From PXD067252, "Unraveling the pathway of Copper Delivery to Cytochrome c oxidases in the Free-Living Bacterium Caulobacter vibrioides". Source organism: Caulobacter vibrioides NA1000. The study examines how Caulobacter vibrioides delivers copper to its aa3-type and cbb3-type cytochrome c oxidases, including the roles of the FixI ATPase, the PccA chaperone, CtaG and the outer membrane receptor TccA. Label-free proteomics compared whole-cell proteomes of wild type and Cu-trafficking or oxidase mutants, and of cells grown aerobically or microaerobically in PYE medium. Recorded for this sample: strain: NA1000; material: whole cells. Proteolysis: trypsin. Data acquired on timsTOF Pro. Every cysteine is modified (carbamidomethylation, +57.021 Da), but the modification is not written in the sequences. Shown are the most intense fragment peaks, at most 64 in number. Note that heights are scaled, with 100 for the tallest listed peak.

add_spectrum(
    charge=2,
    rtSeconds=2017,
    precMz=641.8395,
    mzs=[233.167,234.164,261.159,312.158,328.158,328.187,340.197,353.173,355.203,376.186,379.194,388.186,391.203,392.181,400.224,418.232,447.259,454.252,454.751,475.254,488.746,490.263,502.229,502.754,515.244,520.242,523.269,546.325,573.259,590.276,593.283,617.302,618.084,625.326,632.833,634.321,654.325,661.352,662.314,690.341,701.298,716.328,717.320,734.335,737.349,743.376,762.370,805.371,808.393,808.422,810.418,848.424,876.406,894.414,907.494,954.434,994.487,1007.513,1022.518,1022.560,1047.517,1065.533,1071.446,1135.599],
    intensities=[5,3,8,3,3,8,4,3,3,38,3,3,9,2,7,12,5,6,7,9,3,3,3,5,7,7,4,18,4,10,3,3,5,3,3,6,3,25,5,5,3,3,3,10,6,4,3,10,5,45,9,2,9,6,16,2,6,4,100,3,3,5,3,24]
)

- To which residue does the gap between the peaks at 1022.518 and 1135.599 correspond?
  The interval measures 113.081 and matches leucine or isoleucine (L/I), residue mass 113.084.

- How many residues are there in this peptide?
  It has 11 residues.

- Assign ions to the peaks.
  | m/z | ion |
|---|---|
| 418.232 | y4 |
| 546.325 | y5 +K |
| 661.352 | y6 +D |
| 808.422 | y7 +F |
| 907.494 | y8 +V |
| 454.252 | y8 2+ |
| 1022.518 | y9 +D |
| 1135.599 | y10 +I |
| 261.159 | b2 +FI |
| 376.186 | b3 +D |
| 475.254 | b4 +V |
| 737.349 | b6 +FD |
| 994.487 | b8 +KE |
| 1065.533 | b9 +A |
| 400.224 | y4-H2O |
| 502.754 | y9-H2O 2+ |
| 848.424 | b7-NH3 |
| 488.746 | b8-H2O 2+ |
| 1047.517 | b9-H2O |
| 233.167 | a2 |
| 447.259 | a4 |
| 632.833 | prec-H2O 2+ |
| 328.187 | IDV internal |
| 490.263 | VFDK internal |
| 520.242 | FDKE internal |

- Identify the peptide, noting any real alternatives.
  FIDVFDKEAAK (99%)

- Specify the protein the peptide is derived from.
  GMP synthase [glutamine-hydrolyzing] (guaA, B8GVI7), residues 310 to 320.